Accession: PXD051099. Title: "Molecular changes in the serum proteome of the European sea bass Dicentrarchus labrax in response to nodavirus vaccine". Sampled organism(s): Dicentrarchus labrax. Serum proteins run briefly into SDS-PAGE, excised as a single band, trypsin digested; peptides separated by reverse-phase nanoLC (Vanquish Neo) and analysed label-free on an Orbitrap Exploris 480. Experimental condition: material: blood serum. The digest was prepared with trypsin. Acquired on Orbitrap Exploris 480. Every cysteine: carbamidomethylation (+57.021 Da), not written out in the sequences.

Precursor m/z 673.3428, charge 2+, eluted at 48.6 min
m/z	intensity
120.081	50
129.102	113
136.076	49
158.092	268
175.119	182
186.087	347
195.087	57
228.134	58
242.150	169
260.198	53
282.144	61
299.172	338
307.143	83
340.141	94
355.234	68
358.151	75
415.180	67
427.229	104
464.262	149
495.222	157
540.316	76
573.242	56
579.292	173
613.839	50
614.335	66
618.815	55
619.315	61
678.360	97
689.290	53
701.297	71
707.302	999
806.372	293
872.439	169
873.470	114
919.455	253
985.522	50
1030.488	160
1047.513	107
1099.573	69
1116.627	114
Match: NALQLVPDSTCK (99%)
Mods: only the fixed ones
Molecular formula: C56H96N16O20S
Theoretical neutral mass: 1344.6708 Da
Precursor error: +0.2 ppm
Share of listed intensity explained: 65%
Precursor neutral mass: 1344.671 Da
Order taken from the database: N1-A2, P7-D8, S9-T10, C11-K12
Fragment ions: 129.102: y1-H2O, 158.092: a2, 186.087: b2, 242.150: internal-LQ, 282.144: b3-NH3, 299.172: b3, 307.143: y2, 355.234: internal-LQL, 427.229: b4, 495.222: y4, 540.316: b5, 689.290: y6-H2O, 707.302: y6, 806.372: y7, 919.455: y8, 1030.488: y9-NH3, 1047.513: y9